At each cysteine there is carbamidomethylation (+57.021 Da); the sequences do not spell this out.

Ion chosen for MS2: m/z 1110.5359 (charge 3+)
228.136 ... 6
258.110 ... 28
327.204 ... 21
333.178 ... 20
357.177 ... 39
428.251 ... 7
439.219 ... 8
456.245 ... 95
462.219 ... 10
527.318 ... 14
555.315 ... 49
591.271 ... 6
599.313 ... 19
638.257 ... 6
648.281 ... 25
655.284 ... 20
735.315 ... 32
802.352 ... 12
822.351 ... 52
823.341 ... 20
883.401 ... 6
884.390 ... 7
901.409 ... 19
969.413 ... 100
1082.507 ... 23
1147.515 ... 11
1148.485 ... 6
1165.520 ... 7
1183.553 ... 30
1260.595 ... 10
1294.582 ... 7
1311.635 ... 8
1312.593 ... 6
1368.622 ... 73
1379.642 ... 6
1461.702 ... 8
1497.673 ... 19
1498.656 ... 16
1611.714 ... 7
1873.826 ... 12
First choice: VVQEVPEGWNAFVYTLEGQTIFSSGEEGEK (confidence 0.90)
Cleavages seen: 14 of 29
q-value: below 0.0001
Protein match: Pirin (SMACR_08247, A0A8S8ZRB2)
Residues: 282-311
Taxon: Sordaria macrospora
Precursor neutral mass: 3328.586 Da
Order not fixed by the main ion series: V1-Q3, P6-L16, G18-Q19, G28-K30
Fragment ions: {"969.413": "y9", "456.245": "b4", "1368.622": "y13", "822.351": "y8", "555.315": "b5", "357.177": "int(VQE)", "735.315": "y7", "1183.553": "y11", "258.110": "int(QE)", "648.281": "y6", "1082.507": "y10", "327.204": "b3", "655.284": "int(PEGWNA)", "333.178": "y3", "1497.673": "y14", "527.318": "a5", "462.219": "y4", "439.219": "b4-NH3", "428.251": "a4", "1294.582": "y12-NH3", "1165.520": "y11-H2O", "228.136": "int(VQ)", "1379.642": "y25-NH3^2", "591.271": "y5"}

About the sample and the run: organism=Sordaria macrospora. Sample details: strain: R19027 (wild type); genotype: wild type; genome: PRJNA391581; material: mycelium; time: 7 days; medium: BMM liquid medium; method: trypsin digestion, pH 8. Proteins were subjected to digestion with trypsin.